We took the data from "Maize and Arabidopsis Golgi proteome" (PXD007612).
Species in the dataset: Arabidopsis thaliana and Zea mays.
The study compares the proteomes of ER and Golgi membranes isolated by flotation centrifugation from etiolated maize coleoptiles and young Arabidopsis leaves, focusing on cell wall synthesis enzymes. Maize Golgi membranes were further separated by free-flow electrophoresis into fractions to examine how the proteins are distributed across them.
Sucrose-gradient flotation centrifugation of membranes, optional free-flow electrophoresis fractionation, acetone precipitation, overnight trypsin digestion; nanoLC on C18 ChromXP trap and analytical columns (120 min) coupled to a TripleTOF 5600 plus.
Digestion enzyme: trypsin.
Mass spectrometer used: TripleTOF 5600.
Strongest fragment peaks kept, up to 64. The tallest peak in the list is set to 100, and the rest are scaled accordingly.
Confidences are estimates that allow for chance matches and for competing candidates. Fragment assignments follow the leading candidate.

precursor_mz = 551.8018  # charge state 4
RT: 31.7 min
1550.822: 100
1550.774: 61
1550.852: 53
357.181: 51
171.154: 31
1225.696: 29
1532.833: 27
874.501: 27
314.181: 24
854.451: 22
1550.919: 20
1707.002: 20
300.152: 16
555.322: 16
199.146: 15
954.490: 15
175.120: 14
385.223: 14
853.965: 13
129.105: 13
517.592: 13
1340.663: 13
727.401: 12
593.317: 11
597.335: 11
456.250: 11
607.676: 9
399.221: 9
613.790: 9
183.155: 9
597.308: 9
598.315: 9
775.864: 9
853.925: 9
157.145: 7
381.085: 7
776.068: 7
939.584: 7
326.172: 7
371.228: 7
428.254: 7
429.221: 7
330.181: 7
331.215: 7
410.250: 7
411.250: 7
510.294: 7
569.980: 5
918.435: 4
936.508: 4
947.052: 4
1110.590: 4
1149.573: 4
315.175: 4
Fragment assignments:
171.154  a2
175.120  y1
199.146  b2
314.181  b3
326.172  int. PID
331.215  y2
357.181  int. DALG
385.223  b4
517.592  y14(3+)
555.322  b6
597.335  y4
727.401  y13(2+)
853.965  y16(2+)
1225.696  y11
1340.663  y12
1532.833  y14-H2O
1550.822  y14
Leading candidate: VVDALGVPIDGKGALSDHERR
ID confidence: 99%
Other possibilities: none
Chemical formula: C94H158N30O31 | Theoretical neutral mass: 2203.1709 Da | Bonds covered: 12 of 20 | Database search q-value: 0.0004 | Precursor neutral mass: 2203.178 Da